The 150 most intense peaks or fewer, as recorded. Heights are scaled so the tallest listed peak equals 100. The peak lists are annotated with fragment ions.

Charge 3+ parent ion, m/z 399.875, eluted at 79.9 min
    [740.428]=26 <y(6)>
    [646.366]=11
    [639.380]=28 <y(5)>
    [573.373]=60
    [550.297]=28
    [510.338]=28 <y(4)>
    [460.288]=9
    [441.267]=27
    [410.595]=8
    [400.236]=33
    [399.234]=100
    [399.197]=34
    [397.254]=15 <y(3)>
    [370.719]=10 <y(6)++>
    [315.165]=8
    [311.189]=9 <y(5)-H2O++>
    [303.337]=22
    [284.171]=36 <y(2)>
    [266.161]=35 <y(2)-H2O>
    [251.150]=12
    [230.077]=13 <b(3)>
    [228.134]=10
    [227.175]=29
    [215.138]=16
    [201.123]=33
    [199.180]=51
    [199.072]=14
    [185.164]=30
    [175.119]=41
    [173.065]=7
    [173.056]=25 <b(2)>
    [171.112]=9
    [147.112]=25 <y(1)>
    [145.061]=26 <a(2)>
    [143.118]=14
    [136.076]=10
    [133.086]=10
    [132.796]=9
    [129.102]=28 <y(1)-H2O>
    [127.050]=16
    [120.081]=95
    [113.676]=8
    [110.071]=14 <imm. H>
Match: DGGDLTELLHK, 99%
Modifications: none
Monoisotopic mass: 1196.6037 Da
Matched intensity: 30%
Backbone bonds with an ion: 8 of 10
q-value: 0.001
Termini: one end was not made by the enzyme

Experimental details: The sample was digested using trypsin. The instrument in this experiment was Q Exactive HF.